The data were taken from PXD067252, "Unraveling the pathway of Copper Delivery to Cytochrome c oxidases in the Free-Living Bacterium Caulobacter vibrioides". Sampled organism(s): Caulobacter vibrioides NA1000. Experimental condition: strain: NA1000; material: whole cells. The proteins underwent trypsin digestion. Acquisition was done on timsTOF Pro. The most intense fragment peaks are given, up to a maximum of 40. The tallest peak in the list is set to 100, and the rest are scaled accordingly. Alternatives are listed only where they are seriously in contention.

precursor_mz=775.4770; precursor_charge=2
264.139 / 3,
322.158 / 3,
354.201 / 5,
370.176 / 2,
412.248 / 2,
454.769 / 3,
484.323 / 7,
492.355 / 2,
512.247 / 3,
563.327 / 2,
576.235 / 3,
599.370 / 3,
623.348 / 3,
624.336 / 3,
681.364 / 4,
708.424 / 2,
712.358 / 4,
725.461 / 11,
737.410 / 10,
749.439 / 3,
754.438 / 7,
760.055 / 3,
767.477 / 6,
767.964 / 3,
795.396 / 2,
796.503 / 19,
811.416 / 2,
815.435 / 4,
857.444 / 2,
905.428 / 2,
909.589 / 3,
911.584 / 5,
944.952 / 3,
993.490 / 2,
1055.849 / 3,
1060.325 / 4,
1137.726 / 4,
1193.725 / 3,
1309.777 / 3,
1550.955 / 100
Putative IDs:
1. KLDGNLLAQILPVR | 90%
Chemical formula: C70H124N20O19 | Calculated mass: 1548.9352 Da | Backbone bonds with an ion: 5 of 13 | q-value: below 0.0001 | Protein: Outer membrane protein assembly factor BamA (bamA, A0A0H3C9L0) | Position in protein: 294-307 | Protein's organism: Caulobacter vibrioides | Order not fixed by the main ion series: K1-D3, G4-L6, Q9-I10, L11-R14
Fragment annotation: [(796.50, "y7"), (725.46, "y6"), (737.41, "b7-NH3"), (754.44, "b7"), (484.32, "y4"), (624.34, "b6-NH3"), (1193.73, "y11"), (909.59, "y8"), (623.35, "b6-H2O"), (708.42, "y6-NH3")]